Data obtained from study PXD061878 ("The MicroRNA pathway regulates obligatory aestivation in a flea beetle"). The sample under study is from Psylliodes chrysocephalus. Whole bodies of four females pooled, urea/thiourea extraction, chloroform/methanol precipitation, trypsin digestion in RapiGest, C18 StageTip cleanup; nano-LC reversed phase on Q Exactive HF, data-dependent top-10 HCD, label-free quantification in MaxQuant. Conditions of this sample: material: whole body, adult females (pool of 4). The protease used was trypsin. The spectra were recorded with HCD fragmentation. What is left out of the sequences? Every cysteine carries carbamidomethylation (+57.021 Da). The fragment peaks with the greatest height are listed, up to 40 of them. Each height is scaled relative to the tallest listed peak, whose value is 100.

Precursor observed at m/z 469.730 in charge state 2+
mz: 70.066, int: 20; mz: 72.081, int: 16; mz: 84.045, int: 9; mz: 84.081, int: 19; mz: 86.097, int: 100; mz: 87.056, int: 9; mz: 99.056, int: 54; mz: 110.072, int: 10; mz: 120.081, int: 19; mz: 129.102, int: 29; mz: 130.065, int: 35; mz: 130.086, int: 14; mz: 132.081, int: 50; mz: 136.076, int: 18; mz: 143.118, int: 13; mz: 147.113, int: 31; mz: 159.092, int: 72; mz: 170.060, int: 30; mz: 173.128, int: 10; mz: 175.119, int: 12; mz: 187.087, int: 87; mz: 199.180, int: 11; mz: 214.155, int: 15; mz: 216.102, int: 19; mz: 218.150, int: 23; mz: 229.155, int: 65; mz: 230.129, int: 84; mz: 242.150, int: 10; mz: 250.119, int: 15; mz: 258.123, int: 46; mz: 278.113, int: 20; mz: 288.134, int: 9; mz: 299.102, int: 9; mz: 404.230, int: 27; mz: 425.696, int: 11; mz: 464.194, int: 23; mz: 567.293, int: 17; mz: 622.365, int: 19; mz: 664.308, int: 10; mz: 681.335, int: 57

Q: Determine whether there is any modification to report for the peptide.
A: The answer is no.

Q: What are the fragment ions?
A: 147.113 [y(1)]; 218.150 [y(2)]; 404.230 [y(3)]; 567.293 [y(4)]; 681.335 [y(5)]; 258.123 [b(2)]; 129.102 [y(1)-18]; 130.086 [y(1)-17]; 664.308 [y(5)-17]; 425.696 [y(6)-17^2]; 230.129 [a(2)]; 464.194 [int. WNY]; 84.081 [imm. K-17]; 87.056 [imm. N]; 136.076 [imm. Y]; 159.092 [imm. W]

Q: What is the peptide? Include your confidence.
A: AWNYWAK
Reliability: 0.99

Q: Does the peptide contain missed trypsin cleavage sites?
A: No, none.